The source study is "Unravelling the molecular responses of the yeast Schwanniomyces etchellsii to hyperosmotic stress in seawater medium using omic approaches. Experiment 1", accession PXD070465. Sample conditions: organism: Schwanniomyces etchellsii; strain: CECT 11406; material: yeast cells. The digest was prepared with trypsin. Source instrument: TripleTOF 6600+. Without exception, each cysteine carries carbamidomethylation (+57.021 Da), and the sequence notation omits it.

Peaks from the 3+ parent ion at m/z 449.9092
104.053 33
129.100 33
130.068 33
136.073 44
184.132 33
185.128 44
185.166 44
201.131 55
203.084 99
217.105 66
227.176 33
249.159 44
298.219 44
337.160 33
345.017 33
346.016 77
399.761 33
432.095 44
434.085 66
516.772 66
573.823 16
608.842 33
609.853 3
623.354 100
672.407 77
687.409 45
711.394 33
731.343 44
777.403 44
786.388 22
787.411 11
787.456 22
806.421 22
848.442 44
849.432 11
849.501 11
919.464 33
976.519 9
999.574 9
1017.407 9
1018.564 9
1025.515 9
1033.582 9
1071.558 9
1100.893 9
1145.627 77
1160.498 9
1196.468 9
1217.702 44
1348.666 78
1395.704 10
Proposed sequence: MALLAAGAVDKCK (near certain, 99%)
Molecular formula: C57H102N16O17S2
Monoisotopic mass: 1346.7050 Da
Backbone bonds with an ion: 6 of 12
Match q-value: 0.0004
Neutral mass: 1346.706 Da
Peak annotations:
104.053 33 imm M
129.100 33 ?
130.068 33 ?
136.073 44 ?
184.132 33 ?
185.128 44 ?
185.166 44 ?
201.131 55 ?
203.084 99 b2
217.105 66 ?
227.176 33 ?
249.159 44 ?
298.219 44 ?
337.160 33 ?
345.017 33 ?
346.016 77 ?
399.761 33 ?
432.095 44 ?
434.085 66 ?
516.772 66 y10(2+)
573.823 16 ?
608.842 33 y12(2+)
609.853 3 ?
623.354 100 ?
672.407 77 ?
687.409 45 ?
711.394 33 ?
731.343 44 ?
777.403 44 y7
786.388 22 ?
787.411 11 ?
787.456 22 ?
806.421 22 ?
848.442 44 y8
849.432 11 ?
849.501 11 ?
919.464 33 y9
976.519 9 ?
999.574 9 ?
1017.407 9 ?
1018.564 9 ?
1025.515 9 ?
1033.582 9 ?
1071.558 9 ?
1100.893 9 ?
1145.627 77 y11
1160.498 9 ?
1196.468 9 ?
1217.702 44 ?
1348.666 78 ?
1395.704 10 ?